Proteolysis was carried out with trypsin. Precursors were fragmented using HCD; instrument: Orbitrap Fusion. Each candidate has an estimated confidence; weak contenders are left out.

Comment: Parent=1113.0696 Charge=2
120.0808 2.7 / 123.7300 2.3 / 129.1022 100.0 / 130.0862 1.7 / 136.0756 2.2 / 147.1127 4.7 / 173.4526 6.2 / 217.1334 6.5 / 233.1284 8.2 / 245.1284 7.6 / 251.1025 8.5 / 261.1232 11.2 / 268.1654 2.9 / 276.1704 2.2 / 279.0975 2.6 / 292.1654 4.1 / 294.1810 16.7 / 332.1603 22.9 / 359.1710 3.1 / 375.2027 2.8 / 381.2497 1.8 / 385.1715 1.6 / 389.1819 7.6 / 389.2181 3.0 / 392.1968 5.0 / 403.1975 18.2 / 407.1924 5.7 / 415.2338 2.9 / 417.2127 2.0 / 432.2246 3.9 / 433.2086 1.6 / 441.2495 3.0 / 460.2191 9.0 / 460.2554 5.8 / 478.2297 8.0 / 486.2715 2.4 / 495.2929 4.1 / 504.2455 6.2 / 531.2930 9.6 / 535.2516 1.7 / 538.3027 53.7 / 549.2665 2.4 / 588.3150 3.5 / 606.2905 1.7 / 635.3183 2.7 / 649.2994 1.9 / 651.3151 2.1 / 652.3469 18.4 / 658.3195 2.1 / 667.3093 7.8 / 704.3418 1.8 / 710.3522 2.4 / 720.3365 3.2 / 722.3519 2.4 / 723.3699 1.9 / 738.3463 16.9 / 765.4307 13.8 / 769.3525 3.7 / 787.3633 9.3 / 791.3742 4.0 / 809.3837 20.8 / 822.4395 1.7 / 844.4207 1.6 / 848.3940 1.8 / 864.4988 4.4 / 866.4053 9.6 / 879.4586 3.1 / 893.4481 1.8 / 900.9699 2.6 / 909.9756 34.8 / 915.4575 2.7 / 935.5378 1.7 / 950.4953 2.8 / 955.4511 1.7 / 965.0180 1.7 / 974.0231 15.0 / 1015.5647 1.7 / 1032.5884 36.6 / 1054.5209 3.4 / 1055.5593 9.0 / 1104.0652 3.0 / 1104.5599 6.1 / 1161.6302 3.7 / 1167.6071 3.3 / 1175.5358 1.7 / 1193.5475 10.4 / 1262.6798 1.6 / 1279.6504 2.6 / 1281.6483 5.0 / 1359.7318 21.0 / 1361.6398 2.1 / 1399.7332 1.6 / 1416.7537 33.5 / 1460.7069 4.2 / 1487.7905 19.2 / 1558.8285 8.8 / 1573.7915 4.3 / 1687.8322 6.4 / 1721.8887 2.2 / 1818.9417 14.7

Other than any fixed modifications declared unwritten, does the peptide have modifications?
No, none.

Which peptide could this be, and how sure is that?
DYKPYAAGPTEPAVLNPFFK
Probability: 99%

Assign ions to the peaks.
147.1127 = y1 | 294.1810 = y2 | 441.2495 = y3 | 538.3027 = y4 | 652.3469 = y5 | 765.4307 = y6 | 864.4988 = y7 | 935.5378 = y8 | 1032.5884 = y9 | 1161.6302 = y10 | 1262.6798 = y11 | 1359.7318 = y12 | 1416.7537 = y13 | 1487.7905 = y14 | 1558.8285 = y15 | 1721.8887 = y16 | 1818.9417 = y17 | 909.9756 = y17^2 | 974.0231 = y18^2 | 1055.5593 = y19^2 | 279.0975 = b2 | 407.1924 = b3 | 504.2455 = b4 | 667.3093 = b5 | 738.3463 = b6 | 809.3837 = b7 | 866.4053 = b8 | 1193.5475 = b11 | 1361.6398 = b13 | 1460.7069 = b14 | 1573.7915 = b15 | 1687.8322 = b16 | 844.4207 = b16^2 | 129.1022 = y1-H2O | 130.0862 = y1-NH3 | 276.1704 = y2-H2O | 635.3183 = y5-NH3 | 1015.5647 = y9-NH3 | 1399.7332 = y13-NH3 | 900.9699 = y17-H2O^2 | 965.0180 = y18-H2O^2 | 389.1819 = b3-H2O | 649.2994 = b5-H2O | 720.3365 = b6-H2O | 791.3742 = b7-H2O | 848.3940 = b8-H2O | 1175.5358 = b11-H2O | 251.1025 = a2 | 710.3522 = a6 | 1104.0652 = p-H2O^2 | 1104.5599 = p-NH3^2 | 217.1334 = int PF-CO | 233.1284 = int PY-CO | 245.1284 = int PF | 261.1232 = int PY | 268.1654 = int PAV | 292.1654 = int YK | 332.1603 = int PYA | 359.1710 = int NPF | 381.2497 = int PAVL | 385.1715 = int GPTE | 389.2181 = int YKP | 392.1968 = int PFF | 403.1975 = int PYAA | 460.2191 = int PYAAG | 460.2554 = int KPYA | 495.2929 = int PAVLN | 120.0808 = imm(F) | 136.0756 = imm(Y)

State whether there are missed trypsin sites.
Zero.

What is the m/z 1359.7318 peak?
m/z 1359.7318 is assigned as y12, that is, the last 12 residues (PTEPAVLNPFFK), charge 1+.

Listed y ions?
y1, y2, y3, y4, y5, y6, y7, y8, y9, y10, y11, y12, y13, y14, y15, y16, y17, y18 and y19.

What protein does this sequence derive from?
2-oxoglutarate oxidoreductase, alpha subunit (oorA, A0AA86ALL3, Sulfurospirillum multivorans), residues 204 to 223.